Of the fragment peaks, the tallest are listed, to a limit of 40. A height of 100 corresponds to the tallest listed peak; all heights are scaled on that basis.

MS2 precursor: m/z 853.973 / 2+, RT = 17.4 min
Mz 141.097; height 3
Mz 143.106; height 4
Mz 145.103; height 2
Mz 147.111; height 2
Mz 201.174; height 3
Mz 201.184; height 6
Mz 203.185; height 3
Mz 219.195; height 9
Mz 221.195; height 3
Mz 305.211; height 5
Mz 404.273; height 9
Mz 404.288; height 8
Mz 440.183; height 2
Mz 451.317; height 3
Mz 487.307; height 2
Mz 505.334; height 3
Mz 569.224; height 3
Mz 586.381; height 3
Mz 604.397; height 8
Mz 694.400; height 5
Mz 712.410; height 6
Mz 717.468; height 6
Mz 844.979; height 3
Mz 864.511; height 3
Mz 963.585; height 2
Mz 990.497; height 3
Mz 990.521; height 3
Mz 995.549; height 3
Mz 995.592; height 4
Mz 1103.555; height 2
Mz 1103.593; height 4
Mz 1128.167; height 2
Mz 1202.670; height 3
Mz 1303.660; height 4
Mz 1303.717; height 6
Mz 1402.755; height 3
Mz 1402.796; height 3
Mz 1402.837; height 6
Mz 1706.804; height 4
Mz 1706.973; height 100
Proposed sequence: (+304.21)-VTVIYDSSSK(+304.21), 99%
Modifications: an iTRAQ 8-plex tag on the N-terminus and an iTRAQ 8-plex tag on K10 | Explained intensity: 67% | Bonds covered: 6 of 9 | Order taken from the database: Y5-D6
Ions assigned: 451.317 -> y1 +K(+304.21), 712.410 -> y4 +SSS, 990.497 -> y6 +YD, 1103.593 -> y7 +I, 1202.670 -> y8 +V, 1303.717 -> y9 +T, 404.288 -> b1 +(+304.21)-V, 505.334 -> b2 +T, 604.397 -> b3 +V, 717.468 -> b4 +I, 995.592 -> b6 +YD, 694.400 -> y4-18, 487.307 -> b2-18, 586.381 -> b3-18, 844.979 -> precursor-18^2, 1706.973 -> precursor, 305.211 -> tag ion

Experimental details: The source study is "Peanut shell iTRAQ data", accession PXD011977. The sample comes from Arachis hypogaea. Conditions of this sample: run type: fraction series; material: shell; extract: high-pH reversed-phase peptide fraction; itraq channels: mixed treatment conditions. Enzyme: trypsin. Spectrometer: TripleTOF 5600.